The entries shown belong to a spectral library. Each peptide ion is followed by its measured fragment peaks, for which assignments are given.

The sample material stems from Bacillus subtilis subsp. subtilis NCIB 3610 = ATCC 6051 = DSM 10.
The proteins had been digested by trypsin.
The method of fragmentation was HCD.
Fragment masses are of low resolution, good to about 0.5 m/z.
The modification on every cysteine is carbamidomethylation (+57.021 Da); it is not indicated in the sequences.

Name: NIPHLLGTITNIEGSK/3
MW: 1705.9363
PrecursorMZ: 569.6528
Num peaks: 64
200.4 50
201.2 17
212.1 17
213.1 87
215.2 18
217.1 19 y2-17
227.2 19
228.1 48 b2
233.2 37
235.2 87
239.1 43
242.1 18
284.2 46
291.1 34 y3
310.2 87
312.1 17
313.2 19
327.2 23
331.2 37
342.1 28
348.1 35
355.2 25
357.2 20
389.1 25
392.2 17
402.1 21 y4-18
420.1 37 y4
421.2 21
423.2 47
439.1 41
440.1 18
441.1 18
456.2 27
462.1 22 b4
468.3 18
470.1 17
471.1 23
476.2 18
498.7 20
511.2 17
515.2 49
533.2 28 y5
536.0 19
551.2 22
552.2 30
560.7 24
601.4 25
647.2 46 y6
649.3 17
671.3 52 b6-17
692.1 22 y13(2+)
714.5 21
723.8 22
731.7 54
740.6 62 y14(2+)
742.3 71
748.3 100 y7
749.4 33 y7 M+1
828.4 24 b8-18
846.4 29 b8
855.3 30
861.4 21 y8
941.3 20
1019.4 23 y10
ID confidence: very high

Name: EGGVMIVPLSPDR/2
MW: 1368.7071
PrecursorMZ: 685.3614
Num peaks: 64
217.2 9
244.1 27 b3
245.2 10
261.1 8
282.2 7
297.1 41
298.2 14
299.1 6
300.1 7
315.2 26
317.2 8
325.2 41 b4-18
343.0 30 b4
344.2 7
345.2 9
353.2 6
370.2 10
371.5 15
380.2 7
381.1 7
383.6 18
385.2 6
387.2 13 y3
392.2 8 y7(2+)
398.2 10
411.2 10
419.0 13
428.2 11
430.2 6
446.2 12 a5
456.2 41 b5-18 or y4-18
457.2 12
458.2 7
474.2 33 y4 or b5
475.2 7
531.2 11
541.3 9
542.3 8
559.2 12 a6
569.3 27 y5-18 or b6-18
570.3 10
587.2 19 y5 or b6
667.3 14 y6-17
668.3 7
676.8 7
682.4 16
683.3 6
729.3 11
741.4 46
742.3 21
765.3 9 b8-18
766.5 7
783.4 100 y7
784.5 26 y7 M+1
828.5 10
854.4 7
896.4 59 y8
897.6 16 y8 M+1
911.4 6
927.4 16
928.5 12
941.4 6
1027.4 64 y9
1028.5 25 y9 M+1
ID confidence: very high

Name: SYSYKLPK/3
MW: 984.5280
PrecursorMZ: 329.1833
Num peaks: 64
200.4 2
205.2 2
209.2 3
211.1 2
223.1 100 a2
224.0 16
226.1 15 y2-18
227.1 4
233.0 2
234.8 2
241.2 3
242.2 2
243.6 3
244.2 50 y2
245.2 6
246.1 2
247.1 1
251.1 9 b2 or b4(2+)
252.1 2
258.1 2
270.1 3
292.2 6
293.2 1
295.2 2
311.2 1
312.1 4
320.1 3 b3-18
325.0 4
338.1 2 b3
339.3 3
357.3 14 y3
358.3 2 y3 M+1
361.1 1
362.6 1
367.2 1
368.4 12 y6(2+)
379.1 3
387.1 2
396.1 1
405.2 4
421.2 2
433.4 2
449.9 3 y7(2+)
455.1 3
456.2 1
464.2 2
467.3 2
474.2 8
475.2 3
476.2 1
484.2 1
485.3 11 y4
486.3 2 y4 M+1
492.2 16
493.2 5
502.1 2
520.2 2
589.2 1
637.2 2
648.3 6 y5
649.2 2 y5 M+1
655.2 2
735.3 7 y6
736.3 3 y6 M+1
ID confidence: very high

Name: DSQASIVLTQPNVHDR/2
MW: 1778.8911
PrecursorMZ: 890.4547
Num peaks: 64
203.1 9 b2
212.1 9
213.1 9
216.1 9
230.1 8
248.2 15
249.1 8
287.2 16
290.1 12 y2
294.2 13
295.1 10
300.2 9
301.1 30
302.2 10
313.2 20
331.2 27 b3
355.2 12
356.0 12
359.2 13
365.1 9
371.1 11
372.1 36
373.1 30
374.1 13
384.1 9 b4-18
385.3 8
393.3 10
399.1 16
400.2 10
402.1 25 b4
427.1 21 y3
454.1 13
470.1 10
471.1 35 b5-18
472.1 9
484.1 9
486.1 11
489.2 20 b5
530.2 12
531.4 8
567.7 13
584.1 42 b6-18
585.2 15
602.2 10 b6
658.5 25
683.2 11 b7-18
684.4 9
701.3 13 b7
737.4 100 y6
848.3 13 y7-17
865.3 29 y7
872.2 10
873.3 22
909.1 9
966.4 59 y8
967.5 19 y8 M+1
1045.2 12
1046.3 10
1079.5 76 y9
1080.6 23 y9 M+1
1148.5 9
1178.5 64 y10
1179.2 16
1179.8 19
ID confidence: very high